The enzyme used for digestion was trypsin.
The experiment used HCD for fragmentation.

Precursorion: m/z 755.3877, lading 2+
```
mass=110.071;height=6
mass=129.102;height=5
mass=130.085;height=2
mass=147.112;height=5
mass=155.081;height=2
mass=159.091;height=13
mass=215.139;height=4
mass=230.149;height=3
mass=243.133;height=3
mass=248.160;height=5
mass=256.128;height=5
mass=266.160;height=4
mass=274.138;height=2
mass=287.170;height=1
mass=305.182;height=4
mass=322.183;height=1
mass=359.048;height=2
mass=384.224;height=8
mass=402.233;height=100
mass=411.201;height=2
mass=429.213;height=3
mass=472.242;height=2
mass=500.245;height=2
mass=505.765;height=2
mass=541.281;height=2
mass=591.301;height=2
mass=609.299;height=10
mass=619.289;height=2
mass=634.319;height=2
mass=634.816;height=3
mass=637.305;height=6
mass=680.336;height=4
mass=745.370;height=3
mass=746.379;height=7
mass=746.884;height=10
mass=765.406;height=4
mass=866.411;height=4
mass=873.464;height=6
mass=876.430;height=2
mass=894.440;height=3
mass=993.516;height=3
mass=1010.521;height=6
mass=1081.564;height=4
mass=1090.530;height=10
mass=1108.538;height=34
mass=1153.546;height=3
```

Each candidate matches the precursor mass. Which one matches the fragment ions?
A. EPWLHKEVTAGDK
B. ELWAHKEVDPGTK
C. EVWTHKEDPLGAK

Answer: B
The b and y ions that match come to 1 for A, 19 for B and 1 for C.

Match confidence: 99%
Matched peaks: 147.112 (y1), 248.160 (y2), 305.182 (y3), 402.233 (y4), 745.370 (y7), 873.464 (y8), 1010.521 (y9), 505.765 (y9^2), 1081.564 (y10), 541.281 (y10^2), 634.319 (y11^2), 243.133 (b2), 429.213 (b3), 500.245 (b4), 637.305 (b5), 765.406 (b6), 894.440 (b7), 993.516 (b8), 1108.538 (b9), 129.102 (y1-H2O), 130.085 (y1-NH3), 230.149 (y2-H2O), 287.170 (y3-H2O), 384.224 (y4-H2O), 411.201 (b3-H2O), 619.289 (b5-H2O), 876.430 (b7-H2O), 1090.530 (b9-H2O), 215.139 (a2), 746.379 (parent-H2O^2), 746.884 (parent-NH3^2), 155.081 (int(PG)), 256.128 (int(PGT)), 266.160 (int(HK)), 472.242 (int(KEVD)), 110.071 (imm(H)), 159.091 (imm(W)), 634.816 (y11^2 M+1)